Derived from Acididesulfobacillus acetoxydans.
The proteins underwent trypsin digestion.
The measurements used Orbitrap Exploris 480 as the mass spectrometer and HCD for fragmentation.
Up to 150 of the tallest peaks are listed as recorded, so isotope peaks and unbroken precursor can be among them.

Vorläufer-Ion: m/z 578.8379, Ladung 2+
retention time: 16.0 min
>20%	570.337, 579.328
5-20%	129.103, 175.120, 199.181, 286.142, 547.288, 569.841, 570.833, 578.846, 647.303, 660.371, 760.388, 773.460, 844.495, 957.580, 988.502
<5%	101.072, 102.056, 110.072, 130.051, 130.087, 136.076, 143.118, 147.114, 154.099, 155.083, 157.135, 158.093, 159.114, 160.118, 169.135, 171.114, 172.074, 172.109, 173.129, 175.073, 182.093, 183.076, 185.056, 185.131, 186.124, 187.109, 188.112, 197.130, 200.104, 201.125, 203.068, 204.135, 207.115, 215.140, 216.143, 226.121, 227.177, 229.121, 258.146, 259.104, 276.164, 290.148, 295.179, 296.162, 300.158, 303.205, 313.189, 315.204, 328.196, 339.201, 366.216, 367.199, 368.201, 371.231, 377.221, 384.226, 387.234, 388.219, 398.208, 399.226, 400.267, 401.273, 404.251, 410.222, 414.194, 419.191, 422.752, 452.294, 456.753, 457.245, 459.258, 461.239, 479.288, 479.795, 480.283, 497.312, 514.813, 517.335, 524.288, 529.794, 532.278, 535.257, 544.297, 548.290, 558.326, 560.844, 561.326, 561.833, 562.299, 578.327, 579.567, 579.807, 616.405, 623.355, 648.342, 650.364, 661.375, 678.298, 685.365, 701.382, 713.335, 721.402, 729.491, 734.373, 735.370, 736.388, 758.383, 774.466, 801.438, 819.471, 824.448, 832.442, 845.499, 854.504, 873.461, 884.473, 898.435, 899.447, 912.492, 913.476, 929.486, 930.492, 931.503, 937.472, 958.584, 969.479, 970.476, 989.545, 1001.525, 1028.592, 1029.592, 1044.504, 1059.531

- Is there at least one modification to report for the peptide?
  No, nothing to report.

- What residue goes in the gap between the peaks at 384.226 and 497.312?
  Observed difference: 113.086. Matching residue: leucine or isoleucine (L/I). Residue mass: 113.084.

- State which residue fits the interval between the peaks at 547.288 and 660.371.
  They sit 113.083 apart, and that matches leucine or isoleucine (L/I) (residue mass 113.084).

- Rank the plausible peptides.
  QALAILKEDR
Chance of being right: 90%

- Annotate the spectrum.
  101.072 = a1; 102.056 = immonium E; 158.093 = y1-NH3; 172.109 = a2; 175.120 = y1; 182.093 = b2-H2O; 183.076 = b2-NH3; 200.104 = b2; 290.148 = y2; 295.179 = b3-H2O; 296.162 = b3-NH3; 313.189 = b3; 366.216 = b4-H2O; 367.199 = b4-NH3; 368.201 = b4-NH3 isotope; 371.231 = int(LKE); 384.226 = b4; 387.234 = y6 2+; 419.191 = y3; 422.752 = y7 2+; 479.288 = y8 2+; 479.795 = y8 2+ isotope; 480.283 = b5-NH3; 497.312 = b5; 514.813 = y9 2+; 547.288 = y4; 548.290 = y4 isotope; 569.841 = parent-H2O 2+; 578.846 = parent 2+; 660.371 = y5; 661.375 = y5 isotope; 773.460 = y6; 774.466 = y6 isotope; 844.495 = y7; 845.499 = y7 isotope; 957.580 = y8; 958.584 = y8 isotope
Probably mixed in: VADLIDANAEK/2 at m/z 579.81, with 147.114 = y1; 171.114 = b2; 286.142 = b3; 399.226 = b4; 461.239 = y4; 532.278 = y5; 647.303 = y6; 760.388 = y7; 988.502 = y9